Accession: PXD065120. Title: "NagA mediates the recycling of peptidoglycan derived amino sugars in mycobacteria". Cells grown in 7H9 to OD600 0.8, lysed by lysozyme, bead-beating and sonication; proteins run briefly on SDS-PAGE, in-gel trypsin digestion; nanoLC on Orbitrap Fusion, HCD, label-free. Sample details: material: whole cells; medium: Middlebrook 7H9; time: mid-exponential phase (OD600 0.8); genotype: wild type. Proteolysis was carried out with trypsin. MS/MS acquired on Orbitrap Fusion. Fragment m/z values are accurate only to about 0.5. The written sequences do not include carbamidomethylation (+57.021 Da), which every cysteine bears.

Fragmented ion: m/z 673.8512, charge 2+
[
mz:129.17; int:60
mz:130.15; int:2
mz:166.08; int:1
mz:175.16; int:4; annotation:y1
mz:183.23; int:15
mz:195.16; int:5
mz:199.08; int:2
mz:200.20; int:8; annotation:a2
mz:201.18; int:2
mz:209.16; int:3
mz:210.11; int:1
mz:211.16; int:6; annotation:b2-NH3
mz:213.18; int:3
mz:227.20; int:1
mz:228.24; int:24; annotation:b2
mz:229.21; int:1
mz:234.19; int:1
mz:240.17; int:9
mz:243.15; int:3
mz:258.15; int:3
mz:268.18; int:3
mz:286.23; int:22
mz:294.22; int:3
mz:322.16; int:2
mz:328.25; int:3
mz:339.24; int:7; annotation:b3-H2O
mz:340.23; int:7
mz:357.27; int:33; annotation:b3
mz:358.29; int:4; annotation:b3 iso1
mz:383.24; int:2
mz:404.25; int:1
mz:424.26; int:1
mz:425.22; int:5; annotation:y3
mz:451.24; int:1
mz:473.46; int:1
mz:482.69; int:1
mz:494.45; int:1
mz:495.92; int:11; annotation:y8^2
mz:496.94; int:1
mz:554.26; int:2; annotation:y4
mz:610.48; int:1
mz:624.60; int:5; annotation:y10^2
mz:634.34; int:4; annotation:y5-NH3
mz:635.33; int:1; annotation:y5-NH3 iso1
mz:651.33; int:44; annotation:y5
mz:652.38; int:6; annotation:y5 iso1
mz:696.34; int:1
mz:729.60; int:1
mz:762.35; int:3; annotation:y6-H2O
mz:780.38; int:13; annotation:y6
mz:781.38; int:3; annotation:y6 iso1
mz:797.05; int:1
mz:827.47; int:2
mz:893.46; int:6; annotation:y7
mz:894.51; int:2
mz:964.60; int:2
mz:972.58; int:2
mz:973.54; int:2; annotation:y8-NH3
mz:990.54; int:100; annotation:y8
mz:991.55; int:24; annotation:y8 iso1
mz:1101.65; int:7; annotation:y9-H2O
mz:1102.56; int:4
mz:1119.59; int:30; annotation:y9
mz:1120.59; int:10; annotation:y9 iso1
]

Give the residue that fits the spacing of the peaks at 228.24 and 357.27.
The spacing of 129.03 matches glutamate (E), whose residue mass is 129.04.

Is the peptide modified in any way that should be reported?
No reportable modification.

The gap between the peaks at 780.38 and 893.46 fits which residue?
Subtraction gives 113.08, which matches the residue mass of leucine or isoleucine (L/I) (113.08).

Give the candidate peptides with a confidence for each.
VKEPIEPEYSR, 99%

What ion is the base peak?
What appears at m/z 990.54 is y8, namely the last 8 residues (PIEPEYSR), charge 1+.